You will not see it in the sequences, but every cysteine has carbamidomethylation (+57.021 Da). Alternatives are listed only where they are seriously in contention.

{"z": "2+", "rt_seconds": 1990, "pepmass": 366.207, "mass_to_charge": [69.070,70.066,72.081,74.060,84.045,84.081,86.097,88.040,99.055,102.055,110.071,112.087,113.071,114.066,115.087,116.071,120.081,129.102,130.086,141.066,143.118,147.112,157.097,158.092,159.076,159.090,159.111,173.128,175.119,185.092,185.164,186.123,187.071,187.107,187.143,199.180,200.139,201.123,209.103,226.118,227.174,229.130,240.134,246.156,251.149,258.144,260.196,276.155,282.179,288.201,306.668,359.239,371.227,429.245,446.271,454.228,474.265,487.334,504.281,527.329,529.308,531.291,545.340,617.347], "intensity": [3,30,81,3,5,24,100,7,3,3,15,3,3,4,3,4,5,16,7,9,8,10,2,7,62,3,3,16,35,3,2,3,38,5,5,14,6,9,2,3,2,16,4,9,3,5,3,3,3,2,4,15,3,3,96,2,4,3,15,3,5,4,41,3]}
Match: DAVSIAR, 98%
Modifications: none
Molecular formula: C30H54N10O11
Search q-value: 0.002
Protein match: CYP3A (MEDL_13634, A0A8S3QVL4)
Residues: 119-125
Taxon: Mytilus edulis
Precursor neutral mass: 730.399 Da
Residues whose order the peaks leave open: D1-A2
Identified fragments:
- 175.119: y1
- 246.156: y2
- 359.239: y3
- 446.271: y4
- 545.340: y5
- 187.071: b2
- 158.092: y1-NH3
- 229.130: y2-NH3
- 429.245: y4-NH3
- 527.329: y5-H2O
- 88.040: a1
- 159.076: a2
- 258.144: a3
- 159.111: internal VS-CO
- 173.128: internal SI-CO
- 187.107: internal VS
- 201.123: internal SI
- 371.227: internal AVSI
- 72.081: imm(V)
- 86.097: imm(L/I)
- 112.087: imm(R-NH3)

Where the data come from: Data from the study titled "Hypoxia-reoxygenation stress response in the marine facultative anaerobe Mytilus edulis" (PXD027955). This one is from Mytilus edulis. Sample details: material: digestive gland mitochondria; extract: phosphoprotein enrichment; treatment: hypoxia-reoxygenation (10 min anoxia, 15 min reoxygenation). Cleaved with trypsin. Mass spectrometer: Q Exactive.